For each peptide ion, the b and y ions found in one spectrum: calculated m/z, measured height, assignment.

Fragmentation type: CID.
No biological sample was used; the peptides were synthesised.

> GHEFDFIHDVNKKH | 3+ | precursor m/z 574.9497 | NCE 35
1) 195.088;9 (b2+)
2) 236.103;1 (b4++)
3) 284.172;1 (y2+)
4) 313.193;1 (y5++)
5) 324.130;6 (b3+)
6) 367.151;1 (b6++)
7) 370.706;2 (y6++)
8) 412.267;1 (y3+)
9) 439.236;7 (y7++)
10) 471.199;2 (b4+)
11) 492.222;3 (b8++)
12) 495.778;1 (y8++)
13) 526.310;4 (y4+)
14) 549.736;9 (b9++)
15) 569.312;4 (y9++)
16) 586.226;6 (b5+)
17) 599.270;2 (b10++)
18) 625.378;4 (y5+)
19) 626.825;3 (y10++)
20) 656.291;4 (b11++)
21) 700.359;18 (y11++)
22) 720.339;15 (b12++)
23) 733.294;3 (b6+)
24) 740.405;7 (y6+)
25) 764.881;46 (y12++)
26) 784.386;100 (b13++)
27) 833.410;1 (y13++)
28) 846.378;7 (b7+)
29) 877.464;3 (y7+)
30) 983.437;4 (b8+)
31) 990.548;1 (y8+)
32) 1098.464;2 (b9+)
33) 1137.616;1 (y9+)
34) 1197.532;2 (b10+)
35) 1252.643;1 (y10+)
36) 1311.575;1 (b11+)
37) 1439.670;1 (b12+)

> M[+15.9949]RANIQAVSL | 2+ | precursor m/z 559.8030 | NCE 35
1) 219.134;44 (y2+)
2) 301.658;1 (b5++)
3) 304.144;1 (b2+)
4) 318.202;7 (y3+)
5) 365.687;3 (b6++)
6) 375.181;2 (b3+)
7) 389.239;7 (y4+)
8) 401.205;40 (b7++)
9) 450.740;96 (b8++)
10) 486.285;6 (y9++)
11) 489.224;2 (b4+)
12) 494.256;100 (b9++)
13) 517.298;8 (y5+)
14) 602.308;11 (b5+)
15) 630.382;1 (y6+)
16) 730.366;17 (b6+)
17) 744.425;1 (y7+)
18) 801.404;30 (b7+)
19) 815.462;1 (y8+)
20) 900.472;83 (b8+)
21) 971.563;1 (y9+)
22) 987.504;2 (b9+)

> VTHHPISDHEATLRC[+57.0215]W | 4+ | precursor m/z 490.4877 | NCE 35
1) 159.085;4 (b4+++)
2) 201.123;11 (b2+)
3) 205.097;10 (y1+)
4) 229.131;2 (b6+++)
5) 238.124;3 (b4++)
6) 258.142;5 (b7+++)
7) 296.484;1 (b8+++)
8) 317.660;3 (y4++)
9) 338.182;6 (b3+)
10) 342.170;15 (b9+++)
11) 343.193;12 (b6++)
12) 358.171;6 (y8+++)
13) 365.128;7 (y2+)
14) 368.184;12 (y5++)
15) 385.184;100 (b10+++)
16) 386.709;6 (b7++)
17) 396.514;3 (y9+++)
18) 403.703;9 (y6++)
19) 408.863;93 (b11+++)
20) 442.546;26 (b12+++)
21) 444.222;30 (b8++)
22) 463.219;24 (y11+++)
23) 468.224;25 (y7++)
24) 475.241;52 (b4+)
25) 480.241;7 (b13+++)
26) 495.570;14 (y12+++)
27) 512.752;48 (b9++)
28) 521.229;30 (y3+)
29) 532.274;11 (b14+++)
30) 536.753;16 (y8++)
31) 541.256;32 (y13+++)
32) 572.294;4 (b5+)
33) 577.273;8 (b10++)
34) 585.618;23 (b15+++)
35) 594.267;5 (y9++)
36) 612.791;12 (b11++)
37) 620.625;85 (y15+++)
38) 634.313;39 (y4+)
39) 637.783;29 (y10++)
40) 663.315;4 (b12++)
41) 685.378;10 (b6+)
42) 694.325;10 (y11++)
43) 735.361;60 (y5+)
44) 742.851;48 (y12++)
45) 772.410;1 (b7+)
46) 806.398;42 (y6+)
47) 811.381;19 (y13++)
48) 887.437;4 (b8+)
49) 935.440;5 (y7+)
50) 1072.499;1 (y8+)
51) 1274.558;1 (y10+)

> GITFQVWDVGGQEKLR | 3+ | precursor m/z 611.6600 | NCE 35
1) 175.119;1 (y1+)
2) 208.653;1 (y3++)
3) 272.160;2 (b3+)
4) 273.174;1 (y4++)
5) 288.203;1 (y2+)
6) 337.203;1 (y5++)
7) 365.714;1 (y6++)
8) 394.225;2 (y7++)
9) 416.298;1 (y3+)
10) 419.229;1 (b4+)
11) 443.759;12 (y8++)
12) 501.272;3 (y9++)
13) 545.341;1 (y4+)
14) 547.287;2 (b5+)
15) 594.312;11 (y10++)
16) 643.846;16 (y11++)
17) 646.356;3 (b6+)
18) 707.875;28 (y12++)
19) 730.421;1 (y6+)
20) 773.388;1 (b14++)
21) 781.410;28 (y13++)
22) 787.442;1 (y7+)
23) 829.930;1 (b15++)
24) 831.934;100 (y14++)
25) 832.435;100 (b7+)
26) 886.510;1 (y8+)
27) 888.476;1 (y15++)
28) 947.462;1 (b8+)
29) 1001.537;1 (y9+)
30) 1046.531;1 (b9+)
31) 1103.552;1 (b10+)
32) 1187.617;1 (y10+)

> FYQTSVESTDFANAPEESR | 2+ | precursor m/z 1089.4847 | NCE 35
1) 311.139;1 (b2+)
2) 391.194;5 (y3+)
3) 439.198;2 (b3+)
4) 520.236;2 (y4+)
5) 540.245;4 (b4+)
6) 568.254;1 (y10++)
7) 617.289;100 (y5+)
8) 627.277;2 (b5+)
9) 662.294;1 (y12++)
10) 688.326;44 (y6+)
11) 726.346;5 (b6+)
12) 776.350;1 (y14++)
13) 802.369;40 (y7+)
14) 855.388;9 (b7+)
15) 870.390;1 (y16++)
16) 873.406;35 (y8+)
17) 934.419;5 (y17++)
18) 942.420;4 (b8+)
19) 1020.474;23 (y9+)
20) 1043.468;5 (b9+)
21) 1135.501;24 (y10+)
22) 1158.495;9 (b10+)
23) 1236.549;16 (y11+)
24) 1305.563;9 (b11+)
25) 1323.581;33 (y12+)
26) 1376.600;11 (b12+)
27) 1452.624;35 (y13+)
28) 1490.643;14 (b13+)
29) 1551.692;10 (y14+)
30) 1561.681;45 (b14+)
31) 1638.724;6 (y15+)
32) 1658.733;1 (b15+)
33) 1739.772;6 (y16+)
34) 1787.776;1 (b16+)
35) 1867.830;1 (y17+)
36) 1916.818;2 (b17+)

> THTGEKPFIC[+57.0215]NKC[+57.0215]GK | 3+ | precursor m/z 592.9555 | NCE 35
1) 199.095;1 (b4++)
2) 204.134;1 (y2+)
3) 239.114;23 (b2+)
4) 303.655;1 (y5++)
5) 340.162;4 (b3+)
6) 364.165;4 (y3+)
7) 376.190;1 (b7++)
8) 383.670;1 (y6++)
9) 397.183;1 (b4+)
10) 449.725;1 (b8++)
11) 492.260;2 (y4+)
12) 506.267;2 (b9++)
13) 513.747;2 (y8++)
14) 526.226;2 (b5+)
15) 562.273;12 (y9++)
16) 586.282;1 (b10++)
17) 606.303;2 (y5+)
18) 626.320;9 (y10++)
19) 643.303;1 (b11++)
20) 654.321;2 (b6+)
21) 690.842;2 (y11++)
22) 707.351;2 (b12++)
23) 719.352;46 (y12++)
24) 751.373;1 (b7+)
25) 766.333;7 (y6+)
26) 769.876;100 (y13++)
27) 787.366;3 (b13++)
28) 815.877;8 (b14++)
29) 838.406;1 (y14++)
30) 879.418;2 (y7+)
31) 898.442;1 (b8+)
32) 1011.526;1 (b9+)
33) 1026.486;1 (y8+)
34) 1123.539;5 (y9+)
35) 1171.556;1 (b10+)
36) 1251.634;1 (y10+)
37) 1285.599;1 (b11+)